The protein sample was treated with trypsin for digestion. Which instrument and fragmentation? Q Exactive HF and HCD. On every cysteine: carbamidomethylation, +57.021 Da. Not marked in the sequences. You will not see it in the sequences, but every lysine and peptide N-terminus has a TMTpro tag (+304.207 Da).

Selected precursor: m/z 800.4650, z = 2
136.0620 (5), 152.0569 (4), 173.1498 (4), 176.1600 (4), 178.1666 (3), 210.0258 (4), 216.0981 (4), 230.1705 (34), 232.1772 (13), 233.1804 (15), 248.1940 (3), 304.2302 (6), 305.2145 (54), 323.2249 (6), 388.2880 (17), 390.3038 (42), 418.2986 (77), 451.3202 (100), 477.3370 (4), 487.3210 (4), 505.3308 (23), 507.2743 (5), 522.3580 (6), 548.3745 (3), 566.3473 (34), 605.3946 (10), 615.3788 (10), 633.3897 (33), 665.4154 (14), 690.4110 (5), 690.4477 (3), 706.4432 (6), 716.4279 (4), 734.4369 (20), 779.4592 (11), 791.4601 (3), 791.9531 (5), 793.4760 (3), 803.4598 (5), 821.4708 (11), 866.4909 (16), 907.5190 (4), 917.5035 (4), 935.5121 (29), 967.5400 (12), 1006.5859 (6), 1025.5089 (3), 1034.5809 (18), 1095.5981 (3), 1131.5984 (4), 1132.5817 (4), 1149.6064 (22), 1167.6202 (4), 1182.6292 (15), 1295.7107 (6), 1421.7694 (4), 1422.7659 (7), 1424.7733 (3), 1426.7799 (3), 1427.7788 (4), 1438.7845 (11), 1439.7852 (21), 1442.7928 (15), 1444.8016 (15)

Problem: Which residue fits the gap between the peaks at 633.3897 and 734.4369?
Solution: The spacing comes out at 101.0472. That corresponds to threonine (T), residue mass 101.0477.

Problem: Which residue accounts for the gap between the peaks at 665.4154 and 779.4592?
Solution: For a gap of 114.0438, the match is asparagine (N), with residue mass 114.0429.

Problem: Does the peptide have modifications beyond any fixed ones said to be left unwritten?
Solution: No, none to report.

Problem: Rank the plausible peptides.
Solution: {"LSQTSNVDK": "very strong"}

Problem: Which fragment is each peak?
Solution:
451.3202 y1
566.3473 y2
665.4154 y3
779.4592 y4
866.4909 y5
967.5400 y6
1095.5981 y7
1182.6292 y8
418.2986 b1
505.3308 b2
633.3897 b3
734.4369 b4
821.4708 b5
935.5121 b6
1034.5809 b7
1149.6064 b8
487.3210 b2-H2O
615.3788 b3-H2O
716.4279 b4-H2O
803.4598 b5-H2O
917.5035 b6-H2O
1131.5984 b8-H2O
1132.5817 b8-NH3
390.3038 a1
477.3370 a2
605.3946 a3
706.4432 a4
793.4760 a5
907.5190 a6
1006.5859 a7
791.4601 p-H2O²⁺
791.9531 p-NH3²⁺
216.0981 int SQ
305.2145 whole tag

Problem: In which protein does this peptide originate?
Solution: Proliferating cell nuclear antigen (Pcna, P17918), residues 182 to 190.

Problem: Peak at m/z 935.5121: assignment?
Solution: For m/z 935.5121, the assignment is b6: the first 6 residues (LSQTSN), charge 1+.

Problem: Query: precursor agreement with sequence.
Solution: Theoretical m/z = 800.4635, thus error = +1.9 ppm.

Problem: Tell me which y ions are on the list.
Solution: y1, y2, y3, y4, y5, y6, y7 and y8.